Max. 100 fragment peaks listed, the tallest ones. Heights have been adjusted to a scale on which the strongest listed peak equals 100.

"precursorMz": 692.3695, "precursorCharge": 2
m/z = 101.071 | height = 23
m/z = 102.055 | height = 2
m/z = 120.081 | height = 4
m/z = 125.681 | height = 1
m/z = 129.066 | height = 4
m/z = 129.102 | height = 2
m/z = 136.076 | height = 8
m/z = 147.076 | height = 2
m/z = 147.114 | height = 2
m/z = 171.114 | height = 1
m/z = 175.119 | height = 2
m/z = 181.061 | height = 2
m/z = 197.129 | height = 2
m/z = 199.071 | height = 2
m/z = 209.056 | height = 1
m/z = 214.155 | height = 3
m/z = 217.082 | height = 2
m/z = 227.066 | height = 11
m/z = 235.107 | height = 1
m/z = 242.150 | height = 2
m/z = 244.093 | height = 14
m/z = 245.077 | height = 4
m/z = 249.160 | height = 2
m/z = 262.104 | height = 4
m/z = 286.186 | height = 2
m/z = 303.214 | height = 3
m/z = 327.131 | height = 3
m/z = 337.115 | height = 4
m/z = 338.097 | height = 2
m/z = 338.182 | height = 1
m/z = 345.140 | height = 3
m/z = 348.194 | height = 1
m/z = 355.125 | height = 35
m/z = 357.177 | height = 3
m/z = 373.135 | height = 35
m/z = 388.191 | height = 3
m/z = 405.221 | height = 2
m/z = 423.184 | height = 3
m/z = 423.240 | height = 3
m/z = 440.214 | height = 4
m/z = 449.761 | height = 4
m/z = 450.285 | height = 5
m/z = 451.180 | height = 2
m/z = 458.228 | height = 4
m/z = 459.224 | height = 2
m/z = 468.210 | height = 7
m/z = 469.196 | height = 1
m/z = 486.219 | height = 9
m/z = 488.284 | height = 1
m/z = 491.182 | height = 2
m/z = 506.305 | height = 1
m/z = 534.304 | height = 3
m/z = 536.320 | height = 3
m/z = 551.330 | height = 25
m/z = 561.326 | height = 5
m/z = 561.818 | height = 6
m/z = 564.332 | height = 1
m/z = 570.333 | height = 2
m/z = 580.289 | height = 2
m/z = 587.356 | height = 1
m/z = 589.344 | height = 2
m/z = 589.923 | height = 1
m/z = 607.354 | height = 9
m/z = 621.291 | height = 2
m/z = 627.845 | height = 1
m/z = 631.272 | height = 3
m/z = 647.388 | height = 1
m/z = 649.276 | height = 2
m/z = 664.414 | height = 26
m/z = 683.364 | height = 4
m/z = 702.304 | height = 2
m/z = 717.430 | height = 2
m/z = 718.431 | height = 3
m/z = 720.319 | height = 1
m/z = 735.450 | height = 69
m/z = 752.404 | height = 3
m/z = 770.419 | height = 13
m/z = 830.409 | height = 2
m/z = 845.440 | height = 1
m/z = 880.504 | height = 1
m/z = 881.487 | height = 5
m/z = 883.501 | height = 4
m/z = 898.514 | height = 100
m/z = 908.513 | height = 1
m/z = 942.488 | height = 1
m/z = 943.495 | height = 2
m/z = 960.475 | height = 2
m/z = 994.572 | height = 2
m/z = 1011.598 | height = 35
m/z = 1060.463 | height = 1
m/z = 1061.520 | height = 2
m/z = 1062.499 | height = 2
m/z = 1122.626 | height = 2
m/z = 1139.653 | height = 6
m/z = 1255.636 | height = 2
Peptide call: EDQLYAITFRK
Probability correct: 99%
Next best: none in contention
PTMs: none; Theoretical neutral mass: 1382.7194 Da; Precursor error: +3.6 ppm; Share of listed intensity explained: 82%; Bonds covered: 10 of 10; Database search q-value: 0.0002; Measured neutral mass: 1382.724 Da; Termini: one end was not made by the enzyme
What each peak is: {"y7": 898.514, "y6": 735.450, "b3": 373.135, "b3-H2O": 355.125, "y8": 1011.598, "y5": 664.414, "y4": 551.330, "Q immonium": 101.071, "int DQ": 244.093, "b2-H2O": 227.066, "b4": 486.219, "Y immonium": 136.076, "b4-H2O": 468.210, "y9-NH3 2+": 561.818, "y9": 1139.653, "y9-H2O 2+": 561.326, "y3": 450.285, "y7-NH3": 881.487, "y7 2+": 449.761, "prec-H2O 2+": 683.364, "a4": 458.228, "b2": 245.077, "F immonium": 120.081, "b5-H2O": 631.272, "a3": 345.140, "y6-NH3": 718.431, "int QL-CO": 214.155, "y2": 303.214, "y4-NH3": 534.304, "int DQL": 357.177, "y9-NH3": 1122.626, "a1": 102.055, "a2": 217.082, "y8-NH3": 994.572, "int QL": 242.150, "y9 2+": 570.333, "y2-NH3": 286.186, "y1": 147.114, "int TFR": 405.221, "b5": 649.276, "a5": 621.291, "y1-H2O": 129.102, "b6-H2O": 702.304, "y10 2+": 627.845, "y5-NH3": 647.388, "y8 2+": 506.305, "b6": 720.319, "y7-H2O": 880.504, "int YA": 235.107, "int LYA": 348.194, "b4-NH3": 469.196}

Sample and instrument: Species: Saccharomyces cerevisiae. The study asks how assembly of respiratory complex IV and ATP synthase (complex V) is coordinated in yeast mitochondria, identifying the protein Mra1 as a brake on complex IV assembly. Mitochondria from wild-type and knockout yeast were analysed by complexome profiling (blue-native gel slices) and by differential label-free proteomics of triplicate mitochondrial preparations. Recorded for this sample: material: mitochondria. The digest was prepared with trypsin. The data come from Orbitrap Exploris 480.